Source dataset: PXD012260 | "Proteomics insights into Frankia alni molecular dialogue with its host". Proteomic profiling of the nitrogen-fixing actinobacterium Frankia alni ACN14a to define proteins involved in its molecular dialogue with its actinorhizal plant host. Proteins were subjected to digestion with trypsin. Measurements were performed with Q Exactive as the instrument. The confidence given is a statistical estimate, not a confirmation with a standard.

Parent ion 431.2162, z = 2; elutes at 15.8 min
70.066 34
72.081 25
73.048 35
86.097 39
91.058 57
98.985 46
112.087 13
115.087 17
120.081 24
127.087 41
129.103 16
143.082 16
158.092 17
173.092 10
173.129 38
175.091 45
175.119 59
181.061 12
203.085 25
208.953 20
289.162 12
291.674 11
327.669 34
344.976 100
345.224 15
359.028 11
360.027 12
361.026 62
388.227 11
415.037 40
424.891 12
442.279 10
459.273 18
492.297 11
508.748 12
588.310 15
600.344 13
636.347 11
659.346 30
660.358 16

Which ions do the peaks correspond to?
y1 +R: 175.119
y3 +GG: 289.162
y4 +V: 388.227
y6 +EA: 588.310
y7 +A: 659.346
b2 +AM: 203.085
y1-NH3: 158.092
a2: 175.091
immonium V: 72.081
immonium R-NH3: 112.087

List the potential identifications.
AMAEAVGGR
P(correct): 0.99

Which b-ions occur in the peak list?
b2.

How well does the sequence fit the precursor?
The m/z should be 431.2160 in theory, so the error is +0.5 ppm.

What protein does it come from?
Deoxyribose-phosphate aldolase (deoC, Q0RRG0), residues 179 to 187.

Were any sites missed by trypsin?
No site was missed.